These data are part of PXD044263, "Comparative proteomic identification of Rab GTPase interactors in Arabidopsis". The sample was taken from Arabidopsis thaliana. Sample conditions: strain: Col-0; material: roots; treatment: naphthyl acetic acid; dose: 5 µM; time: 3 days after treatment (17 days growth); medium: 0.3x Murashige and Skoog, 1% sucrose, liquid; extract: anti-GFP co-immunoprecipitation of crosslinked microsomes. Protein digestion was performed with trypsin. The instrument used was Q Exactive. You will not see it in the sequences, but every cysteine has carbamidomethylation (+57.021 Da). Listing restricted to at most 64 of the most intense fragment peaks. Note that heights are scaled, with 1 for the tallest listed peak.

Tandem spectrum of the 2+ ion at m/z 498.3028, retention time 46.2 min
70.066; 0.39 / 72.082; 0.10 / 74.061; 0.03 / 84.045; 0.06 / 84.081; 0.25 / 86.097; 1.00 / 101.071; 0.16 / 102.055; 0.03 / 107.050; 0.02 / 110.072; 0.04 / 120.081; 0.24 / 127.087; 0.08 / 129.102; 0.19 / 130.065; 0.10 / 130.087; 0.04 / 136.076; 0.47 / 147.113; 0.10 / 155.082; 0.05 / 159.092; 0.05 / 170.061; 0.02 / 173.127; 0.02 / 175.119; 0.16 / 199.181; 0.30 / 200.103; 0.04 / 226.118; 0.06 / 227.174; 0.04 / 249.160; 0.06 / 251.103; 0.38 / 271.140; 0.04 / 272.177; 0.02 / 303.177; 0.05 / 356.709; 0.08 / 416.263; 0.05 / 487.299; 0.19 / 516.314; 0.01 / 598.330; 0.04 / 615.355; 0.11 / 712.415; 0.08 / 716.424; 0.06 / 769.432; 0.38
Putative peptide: LLGPQALQR (near certain, 99%)
Mods: none
Monoisotopic mass: 994.5924 Da
Precursor mass error: -1.3 ppm
Measured neutral mass: 994.591 Da
Order not shown by the fragments: none
Peak identities: {"70.07": "Imm-P", "84.05": "Imm-Q-NH3", "86.10": "Imm-L/I", "101.07": "Imm-Q", "127.09": "internal GP-CO", "155.08": "internal GP", "175.12": "y1", "199.18": "a2", "200.10": "internal QA", "226.12": "internal PQ", "227.17": "b2", "303.18": "y2", "356.71": "y6²⁺", "416.26": "y3", "487.30": "y4", "598.33": "y5-NH3", "615.36": "y5", "712.42": "y6", "769.43": "y7"}